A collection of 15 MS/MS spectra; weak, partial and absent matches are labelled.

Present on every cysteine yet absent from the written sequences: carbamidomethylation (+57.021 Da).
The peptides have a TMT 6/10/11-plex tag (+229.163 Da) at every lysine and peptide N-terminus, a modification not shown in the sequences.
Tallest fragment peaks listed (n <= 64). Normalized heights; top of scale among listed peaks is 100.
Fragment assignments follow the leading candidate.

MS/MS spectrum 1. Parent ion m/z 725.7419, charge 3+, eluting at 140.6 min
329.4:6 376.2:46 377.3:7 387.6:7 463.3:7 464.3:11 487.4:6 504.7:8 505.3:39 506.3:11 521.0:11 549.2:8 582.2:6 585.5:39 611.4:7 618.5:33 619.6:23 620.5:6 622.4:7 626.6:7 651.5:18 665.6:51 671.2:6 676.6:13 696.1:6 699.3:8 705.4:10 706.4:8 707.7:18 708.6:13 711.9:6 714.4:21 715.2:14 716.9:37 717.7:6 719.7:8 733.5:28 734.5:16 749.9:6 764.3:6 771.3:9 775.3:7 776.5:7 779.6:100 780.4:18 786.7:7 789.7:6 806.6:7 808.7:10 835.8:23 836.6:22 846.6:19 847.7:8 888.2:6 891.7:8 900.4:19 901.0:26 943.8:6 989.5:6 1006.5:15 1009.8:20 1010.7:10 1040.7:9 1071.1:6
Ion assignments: 376.2 [y1 +K], 505.3 [y2 +E], 618.5 [y3 +L], 733.5 [y4 +D], 846.6 [y5 +L], 1006.5 [y6 +C], 464.3 [b6^2+], 1040.7 [b7 +L], 521.0 [b7^2+], 585.5 [b8^2+ +E], 665.6 [b9^2+ +C], 779.6 [b11^2+ +LD], 835.8 [b12^2+ +L], 900.4 [b13^2+ +E], 487.4 [y2-H2O], 989.5 [y6-NH3], 891.7 [b13-H2O^2+], 377.3 [y1 isotope], 506.3 [y2 isotope], 734.5 [y4 isotope], 847.7 [y5 isotope]
Peptide call: RAVEELLECLDLEK [99%]
Mods: only the fixed ones; Order not fixed by the main ion series: R1-L6

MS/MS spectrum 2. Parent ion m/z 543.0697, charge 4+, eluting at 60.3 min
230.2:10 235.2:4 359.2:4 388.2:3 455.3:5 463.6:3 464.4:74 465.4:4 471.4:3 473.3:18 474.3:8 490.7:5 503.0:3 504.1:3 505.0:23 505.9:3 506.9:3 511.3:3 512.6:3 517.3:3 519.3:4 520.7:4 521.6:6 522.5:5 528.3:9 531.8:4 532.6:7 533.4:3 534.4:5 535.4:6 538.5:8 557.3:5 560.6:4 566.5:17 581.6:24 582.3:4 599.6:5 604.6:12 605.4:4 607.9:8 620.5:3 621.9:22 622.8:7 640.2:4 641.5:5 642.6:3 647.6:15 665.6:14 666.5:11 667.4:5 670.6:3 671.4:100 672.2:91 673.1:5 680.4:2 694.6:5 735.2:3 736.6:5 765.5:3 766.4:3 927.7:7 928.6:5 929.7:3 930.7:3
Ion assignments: 473.3 [y2 +PK], 927.7 [y4 +PK], 464.4 [y4^2+], 581.6 [y6^2+ +PH], 604.6 [y11^3+], 519.3 [b2 +EC], 765.5 [b4 +FV], 505.0 [b6^2+ +SR], 621.9 [b8^2+ +PH], 566.5 [b10^3+ +PK], 474.3 [y2 isotope], 928.6 [y4 isotope]
Peptide call: ECFVSRPHPKPK [99%]
Mods: only the fixed ones; Order not fixed by the main ion series: F3-V4, S5-R6, P7-H8, P9-K10, P11-K12

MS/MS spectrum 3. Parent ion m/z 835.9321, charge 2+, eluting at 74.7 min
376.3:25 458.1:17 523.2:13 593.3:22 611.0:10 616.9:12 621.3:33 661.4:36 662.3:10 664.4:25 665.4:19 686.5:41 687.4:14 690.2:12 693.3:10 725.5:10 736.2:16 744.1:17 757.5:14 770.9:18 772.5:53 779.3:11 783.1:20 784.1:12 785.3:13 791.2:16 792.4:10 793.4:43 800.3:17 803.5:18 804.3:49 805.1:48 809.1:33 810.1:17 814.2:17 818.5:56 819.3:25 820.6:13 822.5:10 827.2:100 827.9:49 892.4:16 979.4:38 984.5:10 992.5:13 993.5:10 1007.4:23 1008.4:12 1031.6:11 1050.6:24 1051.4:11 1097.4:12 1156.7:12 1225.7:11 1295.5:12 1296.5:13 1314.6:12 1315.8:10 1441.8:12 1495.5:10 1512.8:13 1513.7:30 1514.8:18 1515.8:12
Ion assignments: 376.3 [y1 +K], 793.4 [y5], 892.4 [y6 +V], 979.4 [y7 +S], 1050.6 [y8 +A], 458.1 [b2 +NN], 621.3 [b3 +Y], 779.3 [b5 +AS], 1007.4 [b7 +VE], 1295.5 [b10 +CGA], 593.3 [a3], 664.4 [y4 or a4], 827.2 [prec-H2O^2+], 827.9 [prec-NH3^2+], 1008.4 [b7 isotope], 1051.4 [y8 isotope]
Peptide call: NNYASVECGAK [99%]
Mods: only the fixed ones; Order not fixed by the main ion series: N1-N2, C8-A10

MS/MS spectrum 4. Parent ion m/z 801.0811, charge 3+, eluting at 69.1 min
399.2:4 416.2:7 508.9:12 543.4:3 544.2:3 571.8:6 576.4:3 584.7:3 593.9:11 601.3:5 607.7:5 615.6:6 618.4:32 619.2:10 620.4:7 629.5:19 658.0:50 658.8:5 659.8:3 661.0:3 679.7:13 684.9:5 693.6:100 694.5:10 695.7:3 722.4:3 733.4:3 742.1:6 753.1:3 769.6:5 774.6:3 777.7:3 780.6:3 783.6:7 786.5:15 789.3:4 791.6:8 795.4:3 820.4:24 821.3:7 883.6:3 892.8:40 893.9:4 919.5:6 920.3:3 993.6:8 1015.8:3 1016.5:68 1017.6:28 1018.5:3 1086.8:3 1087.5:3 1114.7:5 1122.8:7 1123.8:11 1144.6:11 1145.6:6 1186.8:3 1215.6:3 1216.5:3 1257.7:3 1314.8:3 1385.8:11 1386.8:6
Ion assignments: 601.3 [y4], 1016.5 [y9], 508.9 [y9^2+], 1087.5 [y10 +A], 1186.8 [y11 +V], 593.9 [y11^2+], 786.5 [y16^2+], 1015.8 [y20^2+], 1215.6 [b11], 1314.8 [b12 +V], 658.0 [b12^2+], 1385.8 [b13 +A], 693.6 [b13^2+], 1017.6 [y9 isotope], 1216.5 [b11 isotope], 1386.8 [b13 isotope]
Peptide call: AAEEEAAAGGEVAGGEATAPGK [90%]
Mods: only the fixed ones; Order not fixed by the main ion series: A1-A2, E3-A6, A7-E11, G14-T18, A19-K22

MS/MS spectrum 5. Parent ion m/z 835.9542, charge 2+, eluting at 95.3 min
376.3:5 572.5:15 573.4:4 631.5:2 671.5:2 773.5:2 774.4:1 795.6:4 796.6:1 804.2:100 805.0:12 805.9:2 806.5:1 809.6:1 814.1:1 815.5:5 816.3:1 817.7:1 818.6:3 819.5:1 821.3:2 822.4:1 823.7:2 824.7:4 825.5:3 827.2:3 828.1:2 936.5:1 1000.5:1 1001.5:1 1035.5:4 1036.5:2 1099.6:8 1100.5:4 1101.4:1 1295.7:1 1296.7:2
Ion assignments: 376.3 [y1 +K], 572.5 [y3 +PV], 671.5 [y4 +V], 1000.5 [b6], 1099.6 [b7 +V], 1295.7 [b9 +PV], 827.2 [prec-H2O^2+], 573.4 [y3 isotope], 1001.5 [b6 isotope], 1100.5 [b7 isotope]
Peptide call: M[Oxidation]MSNQYVPVK [65%]; MM[Oxidation]SNQYVPVK [25%]

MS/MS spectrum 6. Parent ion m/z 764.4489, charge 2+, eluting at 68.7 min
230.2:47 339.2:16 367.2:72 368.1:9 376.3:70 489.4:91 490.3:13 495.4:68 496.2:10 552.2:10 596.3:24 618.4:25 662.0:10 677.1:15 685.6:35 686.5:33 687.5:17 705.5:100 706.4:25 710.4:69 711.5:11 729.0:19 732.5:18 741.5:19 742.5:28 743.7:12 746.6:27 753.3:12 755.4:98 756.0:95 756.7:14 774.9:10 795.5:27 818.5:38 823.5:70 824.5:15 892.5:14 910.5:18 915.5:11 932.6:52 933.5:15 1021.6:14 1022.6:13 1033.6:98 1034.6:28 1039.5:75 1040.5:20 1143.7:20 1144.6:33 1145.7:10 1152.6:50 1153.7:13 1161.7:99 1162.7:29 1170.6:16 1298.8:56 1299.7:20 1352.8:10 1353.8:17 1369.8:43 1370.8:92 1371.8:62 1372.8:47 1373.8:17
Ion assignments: 376.3 [y1 +K], 489.4 [y2 +L], 618.4 [y3 +E], 705.5 [y4 +S], 818.5 [y5 +I], 932.6 [y6 +N], 1033.6 [y7 +T], 1161.7 [y8 +Q], 367.2 [b1 +H], 495.4 [b2 +Q], 596.3 [b3 +T], 710.4 [b4 +N], 823.5 [b5 +I], 910.5 [b6 +S], 1039.5 [b7 +E], 1152.6 [b8 +L], 915.5 [y6-NH3], 1143.7 [y8-H2O], 892.5 [b6-H2O], 1021.6 [b7-H2O], 339.2 [a1], 795.5 [a5], 755.4 [prec-H2O^2+], 368.1 [b1 isotope], 490.3 [y2 isotope], 496.2 [b2 isotope], 706.4 [y4 isotope], 711.5 [b4 isotope], 824.5 [b5 isotope], 933.5 [y6 isotope], 1034.6 [y7 isotope], 1040.5 [b7 isotope], 1153.7 [b8 isotope], 1162.7 [y8 isotope]
Peptide call: HQTNISELK [99%]
Mods: only the fixed ones; Order not fixed by the main ion series: none

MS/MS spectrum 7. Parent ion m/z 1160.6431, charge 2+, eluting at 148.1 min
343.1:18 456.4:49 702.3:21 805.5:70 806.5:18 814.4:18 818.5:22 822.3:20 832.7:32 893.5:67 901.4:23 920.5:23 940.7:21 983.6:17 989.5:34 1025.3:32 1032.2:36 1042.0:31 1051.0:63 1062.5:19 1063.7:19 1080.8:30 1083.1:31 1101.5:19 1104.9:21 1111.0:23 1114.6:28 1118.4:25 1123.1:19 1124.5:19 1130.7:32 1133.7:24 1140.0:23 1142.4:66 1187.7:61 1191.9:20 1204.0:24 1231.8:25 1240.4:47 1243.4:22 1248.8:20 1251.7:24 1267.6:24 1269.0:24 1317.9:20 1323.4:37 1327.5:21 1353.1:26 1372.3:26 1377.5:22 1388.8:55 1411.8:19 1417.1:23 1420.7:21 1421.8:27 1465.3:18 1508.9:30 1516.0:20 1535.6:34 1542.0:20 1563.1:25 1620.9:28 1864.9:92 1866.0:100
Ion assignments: 805.5 [y7], 920.5 [y8 +D], 1062.5 [y10 +AA], 1420.7 [y13 +TEQ], 1620.9 [y15 +LS], 1864.9 [y17 +PF], 989.5 [y18^2+ +L], 343.1 [b1 +I], 456.4 [b2 +L], 1130.7 [b8], 1516.0 [b12], 983.6 [b7-H2O], 806.5 [y7 isotope], 1866.0 [y17 isotope]
Peptide call: ILPFLSTEQAADILMTTAR [90%]
Mods: only the fixed ones; Order not fixed by the main ion series: P3-F4, L5-S6, T7-E8, I13-R19

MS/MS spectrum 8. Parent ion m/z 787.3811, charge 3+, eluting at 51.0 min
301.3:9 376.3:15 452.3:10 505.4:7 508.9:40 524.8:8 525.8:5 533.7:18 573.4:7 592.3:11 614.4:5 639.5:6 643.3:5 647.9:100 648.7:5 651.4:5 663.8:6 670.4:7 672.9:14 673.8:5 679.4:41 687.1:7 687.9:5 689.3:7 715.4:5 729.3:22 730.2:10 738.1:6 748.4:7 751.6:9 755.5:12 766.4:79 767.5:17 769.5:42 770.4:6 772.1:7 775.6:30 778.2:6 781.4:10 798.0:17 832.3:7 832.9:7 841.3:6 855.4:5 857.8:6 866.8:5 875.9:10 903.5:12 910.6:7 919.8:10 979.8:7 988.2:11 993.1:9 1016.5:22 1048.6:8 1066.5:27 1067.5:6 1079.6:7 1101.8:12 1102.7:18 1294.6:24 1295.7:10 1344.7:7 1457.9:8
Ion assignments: 376.3 [y1 +K], 592.3 [y3 +SE], 679.4 [y4 +S], 766.4 [y5 +S], 903.5 [y6 +H], 452.3 [y6^2+], 1066.5 [y7 +Y], 533.7 [y7^2+], 1344.7 [y9 +YD], 672.9 [y9^2+], 855.4 [y12^2+ +YSD], 988.2 [y14^2+ +HQ], 651.4 [b3 +RHQ], 1016.5 [b6 +YSD], 508.9 [b6^2+], 1294.6 [b8 +YD], 647.9 [b8^2+], 729.3 [b9^2+ +Y], 798.0 [b10^2+ +H], 841.3 [b11^2+ +S], 993.1 [b14^2+ +SSE], 748.4 [y5-H2O], 1048.6 [y7-H2O], 524.8 [y7-H2O^2+], 663.8 [y9-H2O^2+], 875.9 [b12-H2O^2+], 781.4 [prec-H2O^3+], 767.5 [y5 isotope], 1067.5 [y7 isotope], 1295.7 [b8 isotope]
Peptide call: RHQYSDYDYHSSSEK [99%]
Mods: only the fixed ones; Order not fixed by the main ion series: H2-Q3, Y4-D6, Y7-D8, S13-E14

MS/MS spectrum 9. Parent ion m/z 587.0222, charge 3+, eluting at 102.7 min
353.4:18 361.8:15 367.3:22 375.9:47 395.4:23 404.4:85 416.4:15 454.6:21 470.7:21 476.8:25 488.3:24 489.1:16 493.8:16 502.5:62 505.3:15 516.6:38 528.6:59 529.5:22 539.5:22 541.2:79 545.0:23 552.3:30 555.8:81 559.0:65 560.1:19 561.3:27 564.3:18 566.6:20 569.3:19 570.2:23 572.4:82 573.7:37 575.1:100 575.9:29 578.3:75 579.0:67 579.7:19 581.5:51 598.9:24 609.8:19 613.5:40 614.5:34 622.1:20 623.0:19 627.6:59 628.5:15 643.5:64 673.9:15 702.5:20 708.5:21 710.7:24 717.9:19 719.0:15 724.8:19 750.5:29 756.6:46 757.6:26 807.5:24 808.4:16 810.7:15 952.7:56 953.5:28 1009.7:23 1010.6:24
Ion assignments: 416.4 [y4], 572.4 [y6 +GV], 643.5 [y7 +A], 756.6 [y8 +I], 952.7 [y10 +PV], 476.8 [y10^2+], 1009.7 [y11 +G], 505.3 [y11^2+], 613.5 [b4], 750.5 [b5 +H], 375.9 [b5^2+], 807.5 [b6 +G], 404.4 [b6^2+], 502.5 [b8^2+ +PV], 559.0 [b9^2+ +I], 808.4 [b6 isotope], 953.5 [y10 isotope]
Peptide call: VGINHGPVIAGVIGAR [99%]
Mods: only the fixed ones; Order not fixed by the main ion series: V1-N4, P7-V8, G11-V12, I13-R16

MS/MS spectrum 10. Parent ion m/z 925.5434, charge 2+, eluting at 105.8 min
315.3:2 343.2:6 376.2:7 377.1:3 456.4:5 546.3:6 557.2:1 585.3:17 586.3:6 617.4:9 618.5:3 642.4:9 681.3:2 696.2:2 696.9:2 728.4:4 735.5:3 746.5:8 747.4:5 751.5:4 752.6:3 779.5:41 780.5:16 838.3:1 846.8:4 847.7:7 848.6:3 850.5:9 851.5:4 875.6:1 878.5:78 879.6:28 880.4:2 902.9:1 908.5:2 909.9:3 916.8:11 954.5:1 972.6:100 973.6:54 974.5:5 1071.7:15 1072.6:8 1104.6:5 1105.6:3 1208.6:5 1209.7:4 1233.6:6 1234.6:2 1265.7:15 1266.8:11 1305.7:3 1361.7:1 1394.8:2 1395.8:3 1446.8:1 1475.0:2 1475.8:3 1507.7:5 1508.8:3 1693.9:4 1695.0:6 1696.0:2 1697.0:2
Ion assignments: 376.2 [y1 +K], 546.3 [y3 +GL], 617.4 [y4 +A], 746.5 [y5 +E], 972.6 [y7 +PE], 1071.7 [y8 +V], 1208.6 [y9 +H], 1265.7 [y10 +G], 1394.8 [y11 +E], 1507.7 [y12 +L], 343.2 [b1 +L], 456.4 [b2 +L], 585.3 [b3 +E], 642.4 [b4 +G], 779.5 [b5 +H], 878.5 [b6 +V], 1104.6 [b8 +PE], 1233.6 [b9 +E], 1361.7 [b11 +AG], 728.4 [y5-H2O], 954.5 [y7-H2O], 315.3 [a1], 751.5 [a5], 850.5 [a6], 916.8 [prec-H2O^2+], 586.3 [b3 isotope], 618.5 [y4 isotope], 780.5 [b5 isotope], 879.6 [b6 isotope], 973.6 [y7 isotope], 1072.6 [y8 isotope], 1105.6 [b8 isotope], 1209.7 [y9 isotope], 1234.6 [b9 isotope], 1266.8 [y10 isotope], 1508.8 [y12 isotope]
Peptide call: LLEGHVPEEAGLK [99%]
Mods: only the fixed ones; Order not fixed by the main ion series: P7-E8

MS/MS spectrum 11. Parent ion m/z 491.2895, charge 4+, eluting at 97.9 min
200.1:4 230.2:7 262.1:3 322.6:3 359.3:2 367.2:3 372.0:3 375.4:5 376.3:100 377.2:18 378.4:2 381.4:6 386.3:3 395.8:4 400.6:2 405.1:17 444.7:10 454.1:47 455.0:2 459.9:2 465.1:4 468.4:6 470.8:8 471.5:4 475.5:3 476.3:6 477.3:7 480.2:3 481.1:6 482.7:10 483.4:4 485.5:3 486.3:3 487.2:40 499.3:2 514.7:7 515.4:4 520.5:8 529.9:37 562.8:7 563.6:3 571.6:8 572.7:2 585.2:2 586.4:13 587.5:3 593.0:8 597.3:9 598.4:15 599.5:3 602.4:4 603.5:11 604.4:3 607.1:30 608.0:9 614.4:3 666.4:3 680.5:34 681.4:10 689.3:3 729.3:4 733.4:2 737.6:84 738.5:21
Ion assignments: 376.3 [y1 +K], 603.5 [y3 +NI], 386.3 [b1 +R], 571.6 [b7^2+], 607.1 [b8^2+ +A], 405.1 [b8^3+], 680.5 [b9^2+ +F], 454.1 [b9^3+], 737.6 [b10^2+ +N], 529.9 [b11^3+ +I], 586.4 [y3-NH3], 377.2 [y1 isotope], 587.5 [y3-NH3 isotope], 604.4 [y3 isotope]
Peptide call: REERPLMAFNIK [99%]
Mods: only the fixed ones; Order not fixed by the main ion series: E2-M7

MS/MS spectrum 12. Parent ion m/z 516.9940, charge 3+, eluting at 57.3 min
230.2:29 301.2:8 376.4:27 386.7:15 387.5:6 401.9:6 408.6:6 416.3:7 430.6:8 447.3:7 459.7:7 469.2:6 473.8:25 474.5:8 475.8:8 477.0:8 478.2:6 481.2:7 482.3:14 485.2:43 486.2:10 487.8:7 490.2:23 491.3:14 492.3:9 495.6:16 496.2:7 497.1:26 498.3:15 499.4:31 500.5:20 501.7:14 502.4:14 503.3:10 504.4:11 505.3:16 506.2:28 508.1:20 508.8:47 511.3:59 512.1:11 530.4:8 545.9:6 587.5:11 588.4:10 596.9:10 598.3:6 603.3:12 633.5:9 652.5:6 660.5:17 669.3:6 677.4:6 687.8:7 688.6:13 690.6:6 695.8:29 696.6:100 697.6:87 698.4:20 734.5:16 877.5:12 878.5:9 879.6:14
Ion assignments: 376.4 [y1 +K], 490.2 [y2 +N], 603.3 [y3 +I], 690.6 [y4 +S], 482.3 [y7^2+ +GQS], 430.6 [b4^2+], 473.8 [b5^2+ +S], 530.4 [b6^2+ +I], 587.5 [b1 or b7^2+], 511.3 [prec-H2O^3+]
Peptide call: KGQSSINK [90%]
Mods: only the fixed ones; Order not fixed by the main ion series: G2-S4

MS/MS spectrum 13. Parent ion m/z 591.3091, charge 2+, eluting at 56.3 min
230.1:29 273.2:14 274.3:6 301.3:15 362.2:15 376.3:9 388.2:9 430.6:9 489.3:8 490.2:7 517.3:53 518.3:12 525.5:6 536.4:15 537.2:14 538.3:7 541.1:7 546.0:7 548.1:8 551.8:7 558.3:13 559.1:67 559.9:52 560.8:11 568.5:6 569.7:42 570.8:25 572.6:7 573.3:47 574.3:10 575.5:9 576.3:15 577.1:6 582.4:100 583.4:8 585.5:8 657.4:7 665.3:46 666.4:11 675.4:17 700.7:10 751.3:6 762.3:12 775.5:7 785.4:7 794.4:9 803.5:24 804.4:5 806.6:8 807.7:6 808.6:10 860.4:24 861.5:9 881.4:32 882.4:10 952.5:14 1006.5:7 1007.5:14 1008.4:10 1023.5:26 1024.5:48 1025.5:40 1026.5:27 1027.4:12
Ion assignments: 665.3 [y6], 794.4 [y7 +E], 881.4 [y8 +S], 301.3 [b1 +A], 388.2 [b2 +S], 517.3 [b3 +E], 675.4 [b5 +AS], 803.5 [b6 +Q], 860.4 [b7 +G], 1007.5 [b8 +F], 362.2 [y3-NH3], 576.3 [y5-H2O], 657.4 [b5-H2O], 785.4 [b6-H2O], 273.2 [a1], 489.3 [a3], 775.5 [a6], 582.4 [prec-H2O^2+], 518.3 [b3 isotope], 666.4 [y6 isotope], 804.4 [b6 isotope], 861.5 [b7 isotope], 882.4 [y8 isotope], 1008.4 [b8 isotope]
Peptide call: ASEASQGFR [99%]
Mods: only the fixed ones; Order not fixed by the main ion series: A4-S5

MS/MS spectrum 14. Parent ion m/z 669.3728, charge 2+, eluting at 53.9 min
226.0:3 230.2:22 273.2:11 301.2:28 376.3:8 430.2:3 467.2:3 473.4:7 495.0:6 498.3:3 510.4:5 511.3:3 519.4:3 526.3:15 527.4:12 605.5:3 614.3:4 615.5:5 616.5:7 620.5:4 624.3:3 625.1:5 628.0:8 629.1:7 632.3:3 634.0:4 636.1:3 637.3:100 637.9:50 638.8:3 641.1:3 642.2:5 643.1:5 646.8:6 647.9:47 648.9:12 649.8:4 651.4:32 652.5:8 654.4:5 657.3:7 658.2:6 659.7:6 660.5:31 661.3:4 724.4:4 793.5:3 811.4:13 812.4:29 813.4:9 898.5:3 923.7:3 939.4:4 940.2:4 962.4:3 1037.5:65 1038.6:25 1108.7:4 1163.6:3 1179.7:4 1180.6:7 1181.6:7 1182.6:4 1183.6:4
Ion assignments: 430.2 [y4], 614.3 [y6 +SP], 812.4 [y8 +PT], 1037.5 [y10 +PQ], 519.4 [y10^2+], 301.2 [b1 +A], 526.3 [b3 +PQ], 724.4 [b5 +PT], 811.4 [b6 +S], 1163.6 [b10], 605.5 [b4-H2O], 793.5 [b6-H2O], 273.2 [a1], 498.3 [a3], 660.5 [prec-H2O^2+], 813.4 [y8 isotope], 1038.6 [y10 isotope]
Peptide call: APQPTSPPASR [99%]
Mods: only the fixed ones; Order not fixed by the main ion series: P2-Q3, P4-T5, P8-S10

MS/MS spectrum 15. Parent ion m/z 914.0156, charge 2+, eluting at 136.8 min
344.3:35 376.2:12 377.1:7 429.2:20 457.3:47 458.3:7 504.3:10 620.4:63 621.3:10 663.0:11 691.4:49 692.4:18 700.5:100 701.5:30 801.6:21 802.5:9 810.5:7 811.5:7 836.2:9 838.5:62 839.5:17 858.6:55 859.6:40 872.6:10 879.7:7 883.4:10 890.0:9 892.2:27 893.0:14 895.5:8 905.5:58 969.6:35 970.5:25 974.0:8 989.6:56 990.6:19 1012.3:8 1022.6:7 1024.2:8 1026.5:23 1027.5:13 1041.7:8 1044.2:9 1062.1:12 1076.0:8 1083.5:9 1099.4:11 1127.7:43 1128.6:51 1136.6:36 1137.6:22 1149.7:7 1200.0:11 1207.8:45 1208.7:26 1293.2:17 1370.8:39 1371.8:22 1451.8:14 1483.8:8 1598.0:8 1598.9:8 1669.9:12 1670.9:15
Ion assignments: 376.2 [y1 +K], 504.3 [y2 +Q], 700.5 [y4 +PV], 801.6 [y5 +T], 858.6 [y6 +G], 989.6 [y7 +M], 1136.6 [y8 +F], 1207.8 [y9 +A], 1370.8 [y10 +Y], 1483.8 [y11 +I], 344.3 [b1 +N], 457.3 [b2 +I], 620.4 [b3 +Y], 691.4 [b4 +A], 838.5 [b5 +F], 969.6 [b6 +M], 1026.5 [b7 +G], 1127.7 [b8 +T], 1451.8 [b11 +PVQ], 429.2 [a2], 810.5 [a5], 458.3 [b2 isotope], 621.3 [b3 isotope], 692.4 [b4 isotope], 701.5 [y4 isotope], 802.5 [y5 isotope], 839.5 [b5 isotope], 970.5 [b6 isotope], 990.6 [y7 isotope], 1027.5 [b7 isotope], 1137.6 [y8 isotope], 1208.7 [y9 isotope], 1371.8 [y10 isotope]
Peptide call: NIYAFMGTPVQK [99%]
Mods: only the fixed ones; Order not fixed by the main ion series: P9-V10

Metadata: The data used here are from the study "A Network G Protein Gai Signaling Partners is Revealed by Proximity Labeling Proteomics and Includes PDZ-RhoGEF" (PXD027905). Sample: Homo sapiens. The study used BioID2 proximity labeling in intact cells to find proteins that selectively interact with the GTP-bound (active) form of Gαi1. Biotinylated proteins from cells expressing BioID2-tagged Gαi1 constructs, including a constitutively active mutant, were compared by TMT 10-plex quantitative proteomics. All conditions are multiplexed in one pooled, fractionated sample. Peptides were generated by digestion with trypsin. Acquisition: CID on Orbitrap Fusion. Fragment m/z values are accurate only to about 0.5.